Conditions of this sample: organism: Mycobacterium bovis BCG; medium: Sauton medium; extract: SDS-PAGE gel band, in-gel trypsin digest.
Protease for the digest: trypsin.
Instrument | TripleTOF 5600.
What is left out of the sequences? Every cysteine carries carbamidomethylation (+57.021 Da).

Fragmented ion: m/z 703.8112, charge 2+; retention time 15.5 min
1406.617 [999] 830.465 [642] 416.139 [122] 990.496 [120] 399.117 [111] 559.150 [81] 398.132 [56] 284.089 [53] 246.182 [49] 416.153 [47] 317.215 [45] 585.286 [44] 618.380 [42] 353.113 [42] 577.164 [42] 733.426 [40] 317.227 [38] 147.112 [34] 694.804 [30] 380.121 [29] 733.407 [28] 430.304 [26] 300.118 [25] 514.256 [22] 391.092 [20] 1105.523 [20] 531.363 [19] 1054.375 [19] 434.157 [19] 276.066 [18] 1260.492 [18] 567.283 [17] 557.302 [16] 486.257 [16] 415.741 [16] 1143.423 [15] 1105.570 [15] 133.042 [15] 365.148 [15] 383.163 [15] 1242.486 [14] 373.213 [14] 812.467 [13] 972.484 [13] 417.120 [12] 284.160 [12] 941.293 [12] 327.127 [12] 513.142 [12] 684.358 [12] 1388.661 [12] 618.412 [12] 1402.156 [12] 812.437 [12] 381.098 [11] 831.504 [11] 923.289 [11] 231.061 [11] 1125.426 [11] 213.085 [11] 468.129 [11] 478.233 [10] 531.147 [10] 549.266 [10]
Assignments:
mz,ion
147.112,y1
246.182,y2
317.215,y3
430.304,y4
618.380,y6
733.407,y7
830.465,y8
415.741,y8^2
990.496,y9
1105.523,y10
417.120,b4
577.164,b5
1260.492,b12
812.437,y8-H2O
972.484,y9-H2O
284.089,b3-H2O
399.117,b4-H2O
559.150,b5-H2O
1143.423,b11-H2O
1242.486,b12-H2O
694.804,prec-H2O^2
1406.617,prec
231.061,internal DD
276.066,internal DC
300.118,internal PDS
391.092,internal DDC
585.286,internal PDSTLA
133.042,imm. C(cam)
Likeliest peptide: EGDDCPDSTLAVK (99%)
Mods: only the fixed ones
Bonds covered: 9 of 12
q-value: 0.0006